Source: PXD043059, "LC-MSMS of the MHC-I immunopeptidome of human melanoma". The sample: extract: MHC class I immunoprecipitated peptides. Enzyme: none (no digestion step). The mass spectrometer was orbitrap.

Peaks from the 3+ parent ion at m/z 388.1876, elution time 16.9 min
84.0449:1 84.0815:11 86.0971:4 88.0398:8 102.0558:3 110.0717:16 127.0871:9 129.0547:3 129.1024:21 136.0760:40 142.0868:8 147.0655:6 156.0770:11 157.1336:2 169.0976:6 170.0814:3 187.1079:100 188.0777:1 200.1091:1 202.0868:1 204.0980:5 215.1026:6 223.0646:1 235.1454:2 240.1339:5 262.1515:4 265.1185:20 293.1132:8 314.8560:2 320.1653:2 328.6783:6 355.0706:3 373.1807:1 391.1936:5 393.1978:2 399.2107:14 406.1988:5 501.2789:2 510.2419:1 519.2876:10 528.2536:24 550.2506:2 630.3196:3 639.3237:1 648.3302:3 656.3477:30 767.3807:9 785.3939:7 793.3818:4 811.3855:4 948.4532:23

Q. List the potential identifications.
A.
- DVYEKESRH | 99%

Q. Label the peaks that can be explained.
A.
mz,ion
84.0449,imm E-H2O
84.0815,imm K-NH3
88.0398,a1
102.0558,imm E
110.0717,imm H
136.0760,imm Y
156.0770,y1
187.1079,a2
200.1091,y3²⁺
215.1026,b2
265.1185,int YE-CO
293.1132,int YE
320.1653,y5-NH3²⁺
328.6783,y5²⁺
373.1807,int ESR
393.1978,y6²⁺
399.2107,y3
501.2789,int KESR
510.2419,y4-H2O
528.2536,y4
550.2506,int YEKE
639.3237,y5-NH3
656.3477,y5
767.3807,y6-H2O
785.3939,y6
948.4532,y7

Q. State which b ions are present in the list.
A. b2.

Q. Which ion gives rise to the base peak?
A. Assignment for m/z 187.1079: a2, i.e. the first 2 residues (DV), charge 1+, minus CO.